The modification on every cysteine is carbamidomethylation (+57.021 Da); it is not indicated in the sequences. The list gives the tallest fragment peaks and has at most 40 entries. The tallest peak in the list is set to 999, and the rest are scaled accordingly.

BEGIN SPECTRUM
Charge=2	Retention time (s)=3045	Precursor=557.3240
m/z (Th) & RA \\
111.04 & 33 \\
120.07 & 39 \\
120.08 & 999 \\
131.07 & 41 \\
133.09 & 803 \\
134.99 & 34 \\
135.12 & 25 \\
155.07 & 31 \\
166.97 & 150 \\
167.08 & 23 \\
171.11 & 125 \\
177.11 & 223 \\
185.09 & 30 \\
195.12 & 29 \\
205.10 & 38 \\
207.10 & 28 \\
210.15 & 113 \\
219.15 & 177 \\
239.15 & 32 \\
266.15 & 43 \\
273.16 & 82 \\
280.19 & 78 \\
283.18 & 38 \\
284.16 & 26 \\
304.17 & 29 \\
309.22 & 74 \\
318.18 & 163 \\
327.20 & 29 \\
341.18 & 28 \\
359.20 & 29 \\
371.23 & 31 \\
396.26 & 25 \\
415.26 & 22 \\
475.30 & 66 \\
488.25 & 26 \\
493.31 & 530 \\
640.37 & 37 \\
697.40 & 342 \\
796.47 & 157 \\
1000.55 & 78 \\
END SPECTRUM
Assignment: IGFVGFPSVGK(+6), confident, 99%
Modified residues: a heavy SILAC label on K11
Elemental formula: C48[13C]6H82N12O13
Theoretical neutral mass: 1112.6326 Da
Precursor error: +0.8 ppm
Bonds covered: 9 of 10
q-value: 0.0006
Source protein: Developmentally-regulated GTP-binding protein 1 (Drg1, P32233)
Measured neutral mass: 1112.633 Da
Labelled peaks: imm(F) at 120.08; y1-H2O at 135.12; internal PS-H2O at 167.08; b2 at 171.11; internal PS at 185.09; internal GF at 205.10; y2 at 210.15; internal PSV-H2O at 266.15; internal PSV at 284.16; internal GFV at 304.17; y3 at 309.22; b3 at 318.18; internal PSVG at 341.18; y4 at 396.26; y5-H2O at 475.30; y5 at 493.31; y6 at 640.37; y7 at 697.40; y8 at 796.47; y10 at 1000.55

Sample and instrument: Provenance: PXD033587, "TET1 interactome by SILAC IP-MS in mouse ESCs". The sample was taken from Mus musculus. The sample: material: embryonic stem cells; silac mix: Tet1 FLAG IP (light) vs empty vector IP (heavy). Protease: trypsin. Mass spectrometer: LTQ Orbitrap Velos. Fragmentation method: HCD.